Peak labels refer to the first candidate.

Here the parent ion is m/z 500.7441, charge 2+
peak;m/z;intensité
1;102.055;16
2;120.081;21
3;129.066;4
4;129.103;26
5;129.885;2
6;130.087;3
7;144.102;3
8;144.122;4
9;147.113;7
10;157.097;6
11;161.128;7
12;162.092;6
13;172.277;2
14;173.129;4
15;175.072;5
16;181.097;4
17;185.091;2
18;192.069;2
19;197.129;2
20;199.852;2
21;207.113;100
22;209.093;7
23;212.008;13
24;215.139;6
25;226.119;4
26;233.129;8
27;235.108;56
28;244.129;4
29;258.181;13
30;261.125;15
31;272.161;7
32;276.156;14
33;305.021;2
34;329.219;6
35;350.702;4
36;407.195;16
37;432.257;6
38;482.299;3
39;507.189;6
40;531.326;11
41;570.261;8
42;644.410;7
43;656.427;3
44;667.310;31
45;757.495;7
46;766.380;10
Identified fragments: nothing assigned
Peptide matches: no reliable match
Observed mass: 999.474 Da

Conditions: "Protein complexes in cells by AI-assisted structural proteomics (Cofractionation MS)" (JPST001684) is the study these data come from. In terms of species, the sample is from Bacillus subtilis subsp. subtilis str. 168. Recorded for this sample: strain: 168. The protease here was trypsin. Measured on Q Exactive.